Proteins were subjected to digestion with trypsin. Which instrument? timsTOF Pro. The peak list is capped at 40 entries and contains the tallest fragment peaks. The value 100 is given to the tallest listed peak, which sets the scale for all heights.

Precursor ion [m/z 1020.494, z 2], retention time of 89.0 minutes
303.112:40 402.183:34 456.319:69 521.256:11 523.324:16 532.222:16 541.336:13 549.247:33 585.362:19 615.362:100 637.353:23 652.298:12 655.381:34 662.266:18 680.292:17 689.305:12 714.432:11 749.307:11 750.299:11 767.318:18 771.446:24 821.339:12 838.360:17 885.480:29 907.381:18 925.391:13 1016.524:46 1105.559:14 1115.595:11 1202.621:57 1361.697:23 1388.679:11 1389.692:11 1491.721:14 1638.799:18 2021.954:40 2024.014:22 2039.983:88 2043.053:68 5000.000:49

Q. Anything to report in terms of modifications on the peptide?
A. No, none.

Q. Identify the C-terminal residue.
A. Lysine, written K.

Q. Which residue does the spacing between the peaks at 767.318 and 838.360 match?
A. Here the gap is 71.042, a match for alanine (A) with its residue mass of 71.037.

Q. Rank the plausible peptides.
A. NGMVFMSASVMNWEPIVK
ID confidence: 0.99

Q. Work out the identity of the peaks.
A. p at 2039.983, y4 at 456.319, y10 at 1202.621, y8 at 1016.524, b3 at 303.112, b4 at 402.183, b5 at 549.247, y7 at 885.480, y6 at 771.446, y5 at 585.362, y14 at 1638.799, b9-18 at 907.381, b7 at 767.318, b6 at 680.292, b8 at 838.360, b5-17 at 532.222, y13 at 1491.721, b9 at 925.391, b8-17 at 821.339, a6 at 652.298, b7-18 at 749.307, y9 at 1115.595, a5 at 521.256, b7-17 at 750.299